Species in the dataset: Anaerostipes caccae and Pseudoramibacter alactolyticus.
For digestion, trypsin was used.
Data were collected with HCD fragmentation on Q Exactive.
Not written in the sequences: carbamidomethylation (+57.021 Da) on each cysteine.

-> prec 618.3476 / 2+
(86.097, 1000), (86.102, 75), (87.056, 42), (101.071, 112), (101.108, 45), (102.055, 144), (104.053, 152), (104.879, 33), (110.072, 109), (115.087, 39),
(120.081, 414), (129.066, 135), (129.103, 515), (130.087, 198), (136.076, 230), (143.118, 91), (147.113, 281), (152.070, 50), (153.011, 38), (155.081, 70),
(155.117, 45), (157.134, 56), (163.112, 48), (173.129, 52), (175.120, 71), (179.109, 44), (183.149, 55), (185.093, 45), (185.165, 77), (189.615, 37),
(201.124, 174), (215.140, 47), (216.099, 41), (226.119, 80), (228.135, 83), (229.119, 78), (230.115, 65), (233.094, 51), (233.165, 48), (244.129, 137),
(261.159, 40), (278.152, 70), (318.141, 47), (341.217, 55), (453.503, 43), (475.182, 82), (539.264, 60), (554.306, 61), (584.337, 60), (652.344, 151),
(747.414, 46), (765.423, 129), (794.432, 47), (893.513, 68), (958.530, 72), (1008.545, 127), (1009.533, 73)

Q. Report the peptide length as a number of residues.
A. Residue count: 11.

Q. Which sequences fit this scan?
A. {"GAVDKLLNFMK": "99%"}

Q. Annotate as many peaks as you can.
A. 147.113 y1; 278.152 y2; 539.264 y4; 652.344 y5; 765.423 y6; 893.513 y7; 1008.545 y8; 554.306 y9(2+); 129.066 b2; 228.135 b3; 584.337 b6; 958.530 b9; 129.103 y1-H2O; 130.087 y1-NH3; 794.432 b8-NH3; 101.071 a2; 244.129 int(DK); 341.217 int(LLN); 86.097 immonium L/I; 87.056 immonium N; 101.108 immonium K; 104.053 immonium M; 120.081 immonium F

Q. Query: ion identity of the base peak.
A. The peak at m/z 86.097 is assigned to immonium L/I, which represents the immonium ion of leucine or isoleucine.